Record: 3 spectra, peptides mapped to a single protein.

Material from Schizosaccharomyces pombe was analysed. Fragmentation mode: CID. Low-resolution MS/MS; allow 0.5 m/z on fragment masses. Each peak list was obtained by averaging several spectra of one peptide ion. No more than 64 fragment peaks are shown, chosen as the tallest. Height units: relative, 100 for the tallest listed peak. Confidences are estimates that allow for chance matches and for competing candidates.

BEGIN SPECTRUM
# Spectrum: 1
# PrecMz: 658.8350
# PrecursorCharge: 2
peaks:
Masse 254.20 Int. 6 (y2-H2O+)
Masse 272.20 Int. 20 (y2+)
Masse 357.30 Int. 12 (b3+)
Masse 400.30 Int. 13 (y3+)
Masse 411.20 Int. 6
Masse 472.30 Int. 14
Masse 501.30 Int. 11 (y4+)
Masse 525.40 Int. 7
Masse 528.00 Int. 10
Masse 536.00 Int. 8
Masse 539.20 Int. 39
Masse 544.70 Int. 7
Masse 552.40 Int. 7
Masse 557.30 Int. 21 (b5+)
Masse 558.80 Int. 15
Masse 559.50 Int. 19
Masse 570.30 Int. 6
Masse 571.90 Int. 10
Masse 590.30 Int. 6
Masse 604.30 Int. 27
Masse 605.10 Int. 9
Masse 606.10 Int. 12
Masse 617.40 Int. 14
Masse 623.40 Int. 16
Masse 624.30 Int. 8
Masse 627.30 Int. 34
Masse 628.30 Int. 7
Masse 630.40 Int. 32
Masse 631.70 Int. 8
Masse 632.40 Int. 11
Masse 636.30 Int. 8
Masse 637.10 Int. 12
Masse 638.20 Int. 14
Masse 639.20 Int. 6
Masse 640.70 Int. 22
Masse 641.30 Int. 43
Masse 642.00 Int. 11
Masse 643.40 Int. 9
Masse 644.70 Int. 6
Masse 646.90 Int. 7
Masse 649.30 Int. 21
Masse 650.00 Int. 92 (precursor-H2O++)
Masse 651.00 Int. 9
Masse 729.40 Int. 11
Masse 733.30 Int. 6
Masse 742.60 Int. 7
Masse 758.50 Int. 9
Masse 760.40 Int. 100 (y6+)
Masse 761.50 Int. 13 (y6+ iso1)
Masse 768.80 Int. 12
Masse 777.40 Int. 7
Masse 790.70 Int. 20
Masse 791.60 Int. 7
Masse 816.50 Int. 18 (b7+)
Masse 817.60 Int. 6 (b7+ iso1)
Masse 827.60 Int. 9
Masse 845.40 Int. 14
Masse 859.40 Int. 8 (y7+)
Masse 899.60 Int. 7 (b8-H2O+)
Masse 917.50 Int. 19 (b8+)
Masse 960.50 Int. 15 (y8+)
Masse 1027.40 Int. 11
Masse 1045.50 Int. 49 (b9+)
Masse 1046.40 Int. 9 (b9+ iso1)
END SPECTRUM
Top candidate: DLQTVVC[Carbamidomethyl]TQPR (99%)

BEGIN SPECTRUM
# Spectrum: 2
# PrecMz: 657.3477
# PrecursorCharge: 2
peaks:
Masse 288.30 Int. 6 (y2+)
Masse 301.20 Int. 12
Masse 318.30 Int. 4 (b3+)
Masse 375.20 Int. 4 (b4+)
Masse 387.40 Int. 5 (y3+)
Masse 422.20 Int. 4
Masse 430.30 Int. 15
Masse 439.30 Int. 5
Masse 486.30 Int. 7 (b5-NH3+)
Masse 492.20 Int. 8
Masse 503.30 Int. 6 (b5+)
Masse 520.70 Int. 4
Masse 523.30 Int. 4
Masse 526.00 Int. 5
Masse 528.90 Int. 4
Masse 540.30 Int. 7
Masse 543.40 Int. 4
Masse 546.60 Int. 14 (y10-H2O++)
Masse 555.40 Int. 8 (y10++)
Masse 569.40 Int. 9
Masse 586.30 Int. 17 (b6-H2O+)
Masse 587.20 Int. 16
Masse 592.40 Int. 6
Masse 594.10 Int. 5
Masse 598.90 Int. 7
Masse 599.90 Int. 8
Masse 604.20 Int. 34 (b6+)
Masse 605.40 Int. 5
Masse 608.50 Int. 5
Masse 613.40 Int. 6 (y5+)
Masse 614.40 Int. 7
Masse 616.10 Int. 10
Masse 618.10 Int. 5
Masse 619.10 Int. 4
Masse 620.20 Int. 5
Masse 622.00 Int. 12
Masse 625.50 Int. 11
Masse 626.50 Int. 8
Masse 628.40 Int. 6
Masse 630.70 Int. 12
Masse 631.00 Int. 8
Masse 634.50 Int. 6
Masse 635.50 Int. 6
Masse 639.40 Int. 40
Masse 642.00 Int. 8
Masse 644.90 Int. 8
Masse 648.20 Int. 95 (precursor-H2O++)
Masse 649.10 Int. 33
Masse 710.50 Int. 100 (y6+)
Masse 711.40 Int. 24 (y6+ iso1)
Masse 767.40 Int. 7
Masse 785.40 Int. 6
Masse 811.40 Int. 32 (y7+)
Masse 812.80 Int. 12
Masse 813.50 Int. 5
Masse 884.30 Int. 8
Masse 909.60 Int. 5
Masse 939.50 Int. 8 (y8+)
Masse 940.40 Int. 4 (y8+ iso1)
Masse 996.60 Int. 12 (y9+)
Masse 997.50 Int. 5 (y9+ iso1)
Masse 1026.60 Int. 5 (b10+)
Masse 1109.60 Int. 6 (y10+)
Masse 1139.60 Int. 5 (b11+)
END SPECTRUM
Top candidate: GM[Oxidation]LGQTPPEVLR (99%)

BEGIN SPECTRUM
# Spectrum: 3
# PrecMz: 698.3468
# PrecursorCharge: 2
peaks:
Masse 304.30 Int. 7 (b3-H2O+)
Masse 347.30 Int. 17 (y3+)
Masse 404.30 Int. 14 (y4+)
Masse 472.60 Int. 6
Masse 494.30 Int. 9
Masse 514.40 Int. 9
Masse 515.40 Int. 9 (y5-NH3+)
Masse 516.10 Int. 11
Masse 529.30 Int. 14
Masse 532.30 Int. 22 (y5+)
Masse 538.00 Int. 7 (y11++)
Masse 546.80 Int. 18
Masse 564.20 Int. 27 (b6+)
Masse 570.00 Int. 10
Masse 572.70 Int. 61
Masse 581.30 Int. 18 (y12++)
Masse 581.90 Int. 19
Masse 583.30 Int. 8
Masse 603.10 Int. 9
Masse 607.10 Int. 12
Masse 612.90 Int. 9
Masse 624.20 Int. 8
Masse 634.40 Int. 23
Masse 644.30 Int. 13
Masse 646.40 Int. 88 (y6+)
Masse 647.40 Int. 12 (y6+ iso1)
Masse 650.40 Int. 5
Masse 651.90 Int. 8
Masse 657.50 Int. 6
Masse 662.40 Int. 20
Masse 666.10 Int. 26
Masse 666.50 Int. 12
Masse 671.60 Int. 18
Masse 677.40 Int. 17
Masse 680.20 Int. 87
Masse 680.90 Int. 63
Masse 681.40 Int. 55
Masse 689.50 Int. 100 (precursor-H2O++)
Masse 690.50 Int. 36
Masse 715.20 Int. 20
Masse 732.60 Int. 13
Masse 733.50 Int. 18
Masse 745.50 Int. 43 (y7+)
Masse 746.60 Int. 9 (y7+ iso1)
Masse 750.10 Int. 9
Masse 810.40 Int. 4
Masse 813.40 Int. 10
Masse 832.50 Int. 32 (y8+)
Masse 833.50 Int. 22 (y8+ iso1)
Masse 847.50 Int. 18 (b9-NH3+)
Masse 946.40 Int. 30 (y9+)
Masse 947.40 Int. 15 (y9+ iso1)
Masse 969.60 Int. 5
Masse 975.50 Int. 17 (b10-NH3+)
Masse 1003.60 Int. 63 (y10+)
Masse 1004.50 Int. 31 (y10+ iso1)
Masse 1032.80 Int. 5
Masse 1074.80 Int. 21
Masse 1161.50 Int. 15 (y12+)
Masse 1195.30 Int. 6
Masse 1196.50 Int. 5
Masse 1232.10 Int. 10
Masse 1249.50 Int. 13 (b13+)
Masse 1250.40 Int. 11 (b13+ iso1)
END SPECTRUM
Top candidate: FSSAGNSVNQGSIK (99%)

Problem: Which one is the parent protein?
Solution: Putative ATP-dependent RNA helicase ucp12 (ucp12, O94536).

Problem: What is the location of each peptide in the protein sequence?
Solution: DLQTVVCTQPR (625-635), GMLGQTPPEVLR (943-954), FSSAGNSVNQGSIK (971-984).

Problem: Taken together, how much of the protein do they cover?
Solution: Sequence coverage is 3% (37 of 1327 residues).